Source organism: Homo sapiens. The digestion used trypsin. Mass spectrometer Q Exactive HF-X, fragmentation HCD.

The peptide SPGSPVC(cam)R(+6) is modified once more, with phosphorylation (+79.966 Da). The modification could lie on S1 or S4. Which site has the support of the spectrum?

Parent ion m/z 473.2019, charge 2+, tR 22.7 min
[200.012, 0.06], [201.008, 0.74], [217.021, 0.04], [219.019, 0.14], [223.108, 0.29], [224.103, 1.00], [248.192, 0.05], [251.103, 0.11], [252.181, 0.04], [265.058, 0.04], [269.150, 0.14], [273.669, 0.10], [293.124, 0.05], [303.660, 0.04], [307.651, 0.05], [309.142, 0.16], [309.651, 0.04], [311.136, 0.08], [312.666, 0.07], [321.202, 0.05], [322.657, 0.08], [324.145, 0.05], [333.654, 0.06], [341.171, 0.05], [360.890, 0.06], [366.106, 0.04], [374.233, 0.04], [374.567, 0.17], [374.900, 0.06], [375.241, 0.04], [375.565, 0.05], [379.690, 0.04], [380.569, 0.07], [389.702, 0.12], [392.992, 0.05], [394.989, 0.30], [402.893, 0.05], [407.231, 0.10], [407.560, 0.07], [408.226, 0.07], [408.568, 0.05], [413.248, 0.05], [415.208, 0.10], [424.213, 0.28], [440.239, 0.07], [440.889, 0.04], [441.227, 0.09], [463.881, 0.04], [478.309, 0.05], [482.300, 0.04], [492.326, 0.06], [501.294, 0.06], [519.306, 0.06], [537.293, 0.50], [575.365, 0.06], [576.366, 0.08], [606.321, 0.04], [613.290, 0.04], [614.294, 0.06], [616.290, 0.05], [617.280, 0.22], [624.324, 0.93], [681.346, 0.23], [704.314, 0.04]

The modification lies on S1, hence S(ph)PGSPVC(cam)R(+6). A modification at S1 accounts for y7++ at 389.702, y5 at 624.324 and y6 at 681.346, whereas one at S4 does not.

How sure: 99%
Fragment ions:
  224.103 b3-H3PO4
  265.058 b2
  269.150 y4++
  303.660 y5-H2O++
  311.136 b4-H3PO4
  312.666 y5++
  324.145 y2-NH3
  341.171 y2
  389.702 y7++
  424.213 prec-H3PO4++
  440.239 y3
  537.293 y4
  624.324 y5
  681.346 y6